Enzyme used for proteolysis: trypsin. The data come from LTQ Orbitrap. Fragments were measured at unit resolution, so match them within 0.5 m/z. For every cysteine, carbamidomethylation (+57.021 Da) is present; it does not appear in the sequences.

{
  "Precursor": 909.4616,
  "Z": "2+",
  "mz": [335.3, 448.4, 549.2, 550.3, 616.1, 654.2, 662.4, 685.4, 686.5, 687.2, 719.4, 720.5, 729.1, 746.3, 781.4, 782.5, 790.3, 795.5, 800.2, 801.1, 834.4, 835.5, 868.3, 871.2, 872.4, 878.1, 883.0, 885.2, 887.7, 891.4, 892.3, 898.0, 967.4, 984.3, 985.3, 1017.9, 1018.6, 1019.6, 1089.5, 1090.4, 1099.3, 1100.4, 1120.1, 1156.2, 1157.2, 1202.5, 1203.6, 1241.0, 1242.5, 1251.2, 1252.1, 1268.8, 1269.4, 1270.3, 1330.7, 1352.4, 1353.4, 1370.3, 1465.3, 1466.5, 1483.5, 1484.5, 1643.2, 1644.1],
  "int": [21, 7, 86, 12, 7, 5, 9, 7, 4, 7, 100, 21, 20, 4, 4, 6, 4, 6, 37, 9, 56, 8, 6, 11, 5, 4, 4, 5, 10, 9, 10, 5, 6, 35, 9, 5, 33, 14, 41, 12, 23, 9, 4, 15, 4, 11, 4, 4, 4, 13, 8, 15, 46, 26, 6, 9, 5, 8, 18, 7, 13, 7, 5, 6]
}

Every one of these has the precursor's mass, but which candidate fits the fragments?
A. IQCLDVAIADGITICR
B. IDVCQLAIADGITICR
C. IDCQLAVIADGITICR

It's B: IDVCQLAIADGITICR. Matched b and y fragment ions: 17 for A, 22 for B and 16 for C.

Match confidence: 99%
Peak identities:
- 335.3: y2
- 549.2: y4
- 662.4: y5
- 719.4: y6
- 834.4: y7
- 1018.6: y9
- 1089.5: y10
- 1202.5: y11
- 1330.7: y12
- 795.5: y14++
- 616.1: b5
- 729.1: b6
- 800.2: b7
- 984.3: b9
- 1099.3: b10
- 1156.2: b11
- 1269.4: b12
- 1483.5: b14
- 967.4: b9-NH3
- 1352.4: b13-H2O
- 550.3: y4 isotope
- 720.5: y6 isotope
- 801.1: b7 isotope
- 835.5: y7 isotope
- 985.3: b9 isotope
- 1019.6: y9 isotope
- 1090.4: y10 isotope
- 1100.4: b10 isotope
- 1157.2: b11 isotope
- 1203.6: y11 isotope
- 1270.3: b12 isotope
- 1353.4: b13-H2O isotope
- 1484.5: b14 isotope